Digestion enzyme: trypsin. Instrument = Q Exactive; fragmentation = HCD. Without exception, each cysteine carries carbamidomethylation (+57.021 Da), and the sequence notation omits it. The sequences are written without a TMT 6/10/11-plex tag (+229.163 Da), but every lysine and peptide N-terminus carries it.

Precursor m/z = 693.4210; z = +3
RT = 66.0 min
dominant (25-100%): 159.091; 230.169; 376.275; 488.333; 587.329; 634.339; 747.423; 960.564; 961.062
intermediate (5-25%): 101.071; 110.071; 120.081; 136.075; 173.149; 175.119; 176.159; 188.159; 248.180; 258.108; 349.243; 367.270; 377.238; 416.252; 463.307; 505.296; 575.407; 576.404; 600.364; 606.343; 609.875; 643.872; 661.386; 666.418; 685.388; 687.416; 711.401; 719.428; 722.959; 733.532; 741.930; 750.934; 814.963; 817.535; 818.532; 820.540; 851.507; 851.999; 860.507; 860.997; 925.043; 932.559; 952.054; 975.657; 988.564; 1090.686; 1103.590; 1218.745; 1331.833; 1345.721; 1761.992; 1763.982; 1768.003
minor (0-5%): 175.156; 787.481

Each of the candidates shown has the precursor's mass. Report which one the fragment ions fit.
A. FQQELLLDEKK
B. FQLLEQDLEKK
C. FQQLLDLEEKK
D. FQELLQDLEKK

Answer: D

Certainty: firm
What each peak is: imm(Q) at 101.07, imm(F) at 120.08, tag ion at 230.17, internal QE at 258.11, a1 at 349.24, y2++ at 367.27, y1 at 376.28, b1 at 377.24, y4++ at 488.33, b2 at 505.30, a3 at 606.34, y6++ at 609.88, b3 at 634.34, y7++ at 666.42, precursor-H2O+++ at 687.42, a4 at 719.43, y8++ at 722.96, y2 at 733.53, b4 at 747.42, y9++ at 787.48, y10++ at 851.51, b10++ at 852.00, b5 at 860.51, a6 at 960.56, y4 at 975.66, b6 at 988.56, y5 at 1090.69, b7 at 1103.59, y6 at 1218.75, y7 at 1331.83, b9 at 1345.72